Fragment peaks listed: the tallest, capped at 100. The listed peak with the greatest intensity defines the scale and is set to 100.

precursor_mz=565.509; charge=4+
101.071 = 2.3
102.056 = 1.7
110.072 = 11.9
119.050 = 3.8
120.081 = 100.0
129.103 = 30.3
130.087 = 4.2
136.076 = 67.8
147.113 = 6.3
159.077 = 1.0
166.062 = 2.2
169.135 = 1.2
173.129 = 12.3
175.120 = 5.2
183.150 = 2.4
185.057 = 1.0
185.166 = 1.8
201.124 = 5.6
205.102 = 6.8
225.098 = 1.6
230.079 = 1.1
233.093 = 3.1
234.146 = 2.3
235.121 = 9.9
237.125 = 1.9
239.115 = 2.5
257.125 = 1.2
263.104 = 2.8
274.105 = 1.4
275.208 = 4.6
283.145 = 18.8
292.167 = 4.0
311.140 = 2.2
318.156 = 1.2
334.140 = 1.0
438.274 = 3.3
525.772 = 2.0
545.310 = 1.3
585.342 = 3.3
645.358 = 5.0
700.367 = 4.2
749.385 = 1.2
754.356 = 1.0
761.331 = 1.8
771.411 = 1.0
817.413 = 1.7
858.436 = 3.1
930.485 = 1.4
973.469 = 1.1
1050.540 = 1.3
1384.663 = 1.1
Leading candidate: FYNDTPHTYFDSADFYKK
Match probability: 99%
Modified residues: none
Molecular formula: C107H139N23O32
Calculated monoisotopic mass: 2257.9956 Da
Matched intensity: 80%
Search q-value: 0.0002
Source protein: Uncharacterized protein (HMPREF9195_01223, A0AA87NUK7)
Precursor neutral mass: 2258.007 Da
Peaks accounted for: 147.113 (y1); 275.208 (y2); 438.274 (y3); 585.342 (y4); 700.367 (y5); 771.411 (y6); 858.436 (y7); 973.469 (y8); 1384.663 (y11); 311.140 (b2); 129.103 (y1-H2O); 130.087 (y1-NH3); 283.145 (a2); 159.077 (internal SA); 230.079 (internal ND); 235.121 (internal PH); 239.115 (internal HT); 263.104 (internal FD); 274.105 (internal DSA); 292.167 (internal YK); 334.140 (internal ADF); 761.331 (internal PHTYFD); 110.072 (immonium H); 120.081 (immonium F); 136.076 (immonium Y)

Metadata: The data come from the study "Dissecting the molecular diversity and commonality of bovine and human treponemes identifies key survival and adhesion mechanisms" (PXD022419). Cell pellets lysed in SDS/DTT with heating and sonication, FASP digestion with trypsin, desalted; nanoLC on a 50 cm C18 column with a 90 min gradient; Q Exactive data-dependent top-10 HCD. Experimental condition: organism: Treponema sp. T19; material: cell pellet. Proteins were digested with trypsin. For these measurements the instrument was Q Exactive.